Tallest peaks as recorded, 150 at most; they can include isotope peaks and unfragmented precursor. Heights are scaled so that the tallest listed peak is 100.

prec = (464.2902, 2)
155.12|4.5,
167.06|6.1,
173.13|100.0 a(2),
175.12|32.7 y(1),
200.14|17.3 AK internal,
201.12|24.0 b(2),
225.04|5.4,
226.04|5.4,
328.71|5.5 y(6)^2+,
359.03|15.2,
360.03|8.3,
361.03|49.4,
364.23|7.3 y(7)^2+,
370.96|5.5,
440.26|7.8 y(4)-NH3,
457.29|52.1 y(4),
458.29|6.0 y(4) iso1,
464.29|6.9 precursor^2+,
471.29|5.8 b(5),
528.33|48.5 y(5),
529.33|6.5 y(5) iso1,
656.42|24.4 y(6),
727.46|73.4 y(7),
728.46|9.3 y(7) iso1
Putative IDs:
* SIAKAPGKR (prob. 99%)
Chemical formula: C40H74N14O11
Mass error: -0.3 ppm
Share of listed intensity explained: 81%
Bond coverage: 5 of 8
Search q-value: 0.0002
From protein: Immunoglobulin heavy constant epsilon (IGHE, A0A9L0S2W4)
Organism: Equus caballus
Stretches of unproven order: S1-I2, P6-K8

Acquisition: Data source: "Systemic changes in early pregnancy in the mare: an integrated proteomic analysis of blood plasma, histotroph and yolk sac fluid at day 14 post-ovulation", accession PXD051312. organism=Equus caballus. The protease used was trypsin. Note that fragmentation was by HCD.